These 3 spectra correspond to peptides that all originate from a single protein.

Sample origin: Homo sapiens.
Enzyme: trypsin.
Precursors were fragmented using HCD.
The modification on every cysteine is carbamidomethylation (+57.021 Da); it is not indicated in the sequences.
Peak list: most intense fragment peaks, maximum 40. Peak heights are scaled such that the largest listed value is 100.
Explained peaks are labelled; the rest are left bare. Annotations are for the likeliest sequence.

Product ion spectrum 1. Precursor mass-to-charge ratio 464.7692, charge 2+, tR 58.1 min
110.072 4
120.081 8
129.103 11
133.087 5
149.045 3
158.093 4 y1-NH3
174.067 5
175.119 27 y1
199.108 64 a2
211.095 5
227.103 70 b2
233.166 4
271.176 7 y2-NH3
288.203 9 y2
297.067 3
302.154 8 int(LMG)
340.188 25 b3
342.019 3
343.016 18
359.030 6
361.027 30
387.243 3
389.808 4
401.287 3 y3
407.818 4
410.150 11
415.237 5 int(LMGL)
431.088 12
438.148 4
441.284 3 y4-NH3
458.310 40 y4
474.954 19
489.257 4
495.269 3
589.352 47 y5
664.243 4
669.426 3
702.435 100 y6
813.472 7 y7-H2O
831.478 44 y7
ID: PELMGLIR
ID confidence: 0.99

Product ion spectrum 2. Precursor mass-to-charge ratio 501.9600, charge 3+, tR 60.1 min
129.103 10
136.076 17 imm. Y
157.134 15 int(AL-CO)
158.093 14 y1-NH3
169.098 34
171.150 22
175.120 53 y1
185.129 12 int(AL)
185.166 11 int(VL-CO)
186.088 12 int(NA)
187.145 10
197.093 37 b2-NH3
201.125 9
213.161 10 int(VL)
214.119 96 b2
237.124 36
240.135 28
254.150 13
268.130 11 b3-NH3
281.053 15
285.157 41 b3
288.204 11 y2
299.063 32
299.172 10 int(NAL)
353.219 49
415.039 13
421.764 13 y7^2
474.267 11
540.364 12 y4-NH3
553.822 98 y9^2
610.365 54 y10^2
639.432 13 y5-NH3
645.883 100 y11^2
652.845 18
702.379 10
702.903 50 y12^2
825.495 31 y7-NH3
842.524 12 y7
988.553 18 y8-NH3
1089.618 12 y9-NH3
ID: VNALTYGEVLRLR
ID confidence: 0.99

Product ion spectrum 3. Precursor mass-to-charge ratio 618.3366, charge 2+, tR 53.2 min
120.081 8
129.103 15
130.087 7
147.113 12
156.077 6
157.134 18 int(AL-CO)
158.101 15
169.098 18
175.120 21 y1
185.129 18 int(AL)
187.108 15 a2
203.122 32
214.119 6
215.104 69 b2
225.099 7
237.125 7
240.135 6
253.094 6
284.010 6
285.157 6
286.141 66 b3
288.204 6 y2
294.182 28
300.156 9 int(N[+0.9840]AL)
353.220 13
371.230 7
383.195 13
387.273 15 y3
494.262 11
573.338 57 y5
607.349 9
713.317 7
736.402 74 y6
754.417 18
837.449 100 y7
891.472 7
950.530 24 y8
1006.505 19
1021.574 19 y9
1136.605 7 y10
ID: VN[+0.9840]ALTYGEVLR
ID confidence: 0.99

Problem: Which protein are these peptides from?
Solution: Engulfment and cell motility protein 3 (ELMO3, Q96BJ8).

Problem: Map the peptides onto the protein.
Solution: VNALTYGEVLR (493-503), VNALTYGEVLRLR (493-505), PELMGLIR (529-536).

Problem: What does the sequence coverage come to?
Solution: Of the 720 residues in the protein, the peptides cover 21, or 3%.